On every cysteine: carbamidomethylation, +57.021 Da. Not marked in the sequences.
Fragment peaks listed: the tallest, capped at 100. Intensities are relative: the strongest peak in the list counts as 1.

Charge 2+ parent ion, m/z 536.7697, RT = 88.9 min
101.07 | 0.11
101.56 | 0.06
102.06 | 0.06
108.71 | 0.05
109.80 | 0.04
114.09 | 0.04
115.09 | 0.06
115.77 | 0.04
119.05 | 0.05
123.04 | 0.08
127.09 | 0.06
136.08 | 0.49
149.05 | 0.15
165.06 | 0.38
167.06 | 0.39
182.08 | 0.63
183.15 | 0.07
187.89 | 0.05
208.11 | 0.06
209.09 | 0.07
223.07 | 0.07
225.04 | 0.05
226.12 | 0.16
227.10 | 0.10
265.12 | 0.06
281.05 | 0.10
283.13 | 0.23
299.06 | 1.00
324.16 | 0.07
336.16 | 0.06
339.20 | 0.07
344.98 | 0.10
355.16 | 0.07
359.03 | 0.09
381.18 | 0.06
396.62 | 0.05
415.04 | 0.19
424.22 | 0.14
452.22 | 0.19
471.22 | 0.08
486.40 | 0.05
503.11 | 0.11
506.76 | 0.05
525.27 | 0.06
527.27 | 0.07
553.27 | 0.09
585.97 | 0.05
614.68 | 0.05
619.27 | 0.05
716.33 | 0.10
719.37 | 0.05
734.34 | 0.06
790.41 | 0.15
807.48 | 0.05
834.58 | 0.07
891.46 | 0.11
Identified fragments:
y1 +Y 182.08
y2 +T 283.13
y7 734.34
b3 +LPQ 339.20
b7 719.37
b8 +A 790.41
b9 +T 891.46
y2-H2O 265.12
y3-H2O 336.16
y6-H2O 619.27
y7-H2O 716.33
a2 183.15
internal PPE 324.16
internal PEGA 355.16
internal PPEG 381.18
internal QPPE 452.22
internal PPEGAT 553.27
immonium Q 101.07
immonium E 102.06
immonium Y 136.08
Assignment: LPQPPEGATY
Conf.: 90%
Next best: none found
Molecular formula: C49H73N11O16
Calculated mass: 1071.5237 Da
Intensity explained: 39%
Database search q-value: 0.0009
Protein: BMA-UEV-1 (bma-uev-1, A0A0H5S385)
Protein's organism: Brugia malayi
Precursor neutral mass: 1071.525 Da
Residues the ladder does not order: L1-Q3, P4-G7

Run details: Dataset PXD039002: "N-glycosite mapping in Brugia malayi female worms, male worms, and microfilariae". Organism of origin: Brugia malayi. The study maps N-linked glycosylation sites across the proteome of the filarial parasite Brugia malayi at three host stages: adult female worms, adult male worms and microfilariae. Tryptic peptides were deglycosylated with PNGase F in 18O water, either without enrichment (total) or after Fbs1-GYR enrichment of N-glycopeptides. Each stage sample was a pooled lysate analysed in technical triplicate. Experimental condition: material: whole worms; time: adult male; treatment: PNGase F deglycosylation in 18O water; extract: total tryptic peptides (no enrichment). Digestion: trypsin. Tandem mass spectra were obtained on Q Exactive.